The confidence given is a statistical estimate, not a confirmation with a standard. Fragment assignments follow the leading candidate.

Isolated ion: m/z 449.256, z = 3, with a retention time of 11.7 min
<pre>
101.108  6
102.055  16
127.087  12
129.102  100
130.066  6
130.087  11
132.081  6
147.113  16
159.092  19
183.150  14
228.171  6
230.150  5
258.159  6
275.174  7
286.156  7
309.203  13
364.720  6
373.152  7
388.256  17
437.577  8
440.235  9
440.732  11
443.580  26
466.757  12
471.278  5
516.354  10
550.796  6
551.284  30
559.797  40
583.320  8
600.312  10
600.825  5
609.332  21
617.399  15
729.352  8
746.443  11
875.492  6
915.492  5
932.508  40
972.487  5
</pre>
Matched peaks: 101.11: a1; 102.06: immonium E; 129.10: y1-H2O; 130.09: y1-NH3; 147.11: y1; 159.09: immonium W; 228.17: b2; 230.15: int(TK); 258.16: int(VW-CO); 275.17: y2; 286.16: int(VW); 309.20: y5++; 364.72: y6-H2O++; 373.15: int(WGE); 388.26: y3; 443.58: precursor-NH3+++; 466.76: y8++; 471.28: b4; 516.35: y4; 550.80: y9-H2O++; 551.28: y9-NH3++; 559.80: y9++; 600.31: b5; 600.83: y10-NH3++; 609.33: y10++; 617.40: y5; 729.35: b6; 746.44: y6; 875.49: y7; 932.51: y8
Rank 1: KVWGEETKLQK (99%)
Chemical formula: C61H100N16O18
Monoisotopic mass: 1344.7402 Da
Protein: Adenylosuccinate lyase (purB, Q6LYM0)
Observed mass: 1344.746 Da

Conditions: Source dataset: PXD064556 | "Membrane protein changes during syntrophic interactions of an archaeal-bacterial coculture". The study covers Nitratidesulfovibrio vulgaris str. Hildenborough and Methanococcus maripaludis S2. Recorded for this sample: treatment: monoculture; material: whole cells; medium: CCMA medium, anaerobic, 37 °C; time: stationary phase. Digestion was done with trypsin. Mass spectrometer: Orbitrap Exploris 480. Fragmentation method: HCD.